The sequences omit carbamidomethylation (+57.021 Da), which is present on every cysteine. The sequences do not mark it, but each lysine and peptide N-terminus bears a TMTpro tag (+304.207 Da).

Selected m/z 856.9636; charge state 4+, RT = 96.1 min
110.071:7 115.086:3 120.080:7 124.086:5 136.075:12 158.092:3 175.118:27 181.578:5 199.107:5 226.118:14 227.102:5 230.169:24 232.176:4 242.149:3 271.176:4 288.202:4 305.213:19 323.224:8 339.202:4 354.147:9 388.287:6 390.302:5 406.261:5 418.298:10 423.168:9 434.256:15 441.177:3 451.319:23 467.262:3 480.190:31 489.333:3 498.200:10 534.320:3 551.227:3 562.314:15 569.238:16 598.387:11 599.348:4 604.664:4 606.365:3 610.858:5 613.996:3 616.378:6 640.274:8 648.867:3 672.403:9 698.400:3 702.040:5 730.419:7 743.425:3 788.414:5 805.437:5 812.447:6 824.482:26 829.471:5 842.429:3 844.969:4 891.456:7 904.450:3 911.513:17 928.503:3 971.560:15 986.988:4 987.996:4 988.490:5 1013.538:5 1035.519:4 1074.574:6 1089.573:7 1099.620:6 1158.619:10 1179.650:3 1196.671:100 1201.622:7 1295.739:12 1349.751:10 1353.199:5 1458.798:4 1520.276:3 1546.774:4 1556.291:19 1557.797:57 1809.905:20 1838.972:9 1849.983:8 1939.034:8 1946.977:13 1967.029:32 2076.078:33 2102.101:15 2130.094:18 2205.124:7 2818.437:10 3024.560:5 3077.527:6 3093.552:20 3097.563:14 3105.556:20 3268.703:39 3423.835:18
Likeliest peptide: none found
Precursor neutral mass: 3423.825 Da

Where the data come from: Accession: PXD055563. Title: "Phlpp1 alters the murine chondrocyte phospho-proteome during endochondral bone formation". Derived from Mus musculus. Recorded for this sample: material: chondrocytes; extract: total protein (unenriched); fraction: 12. The digestion used trypsin. Data were collected on Orbitrap Fusion Lumos.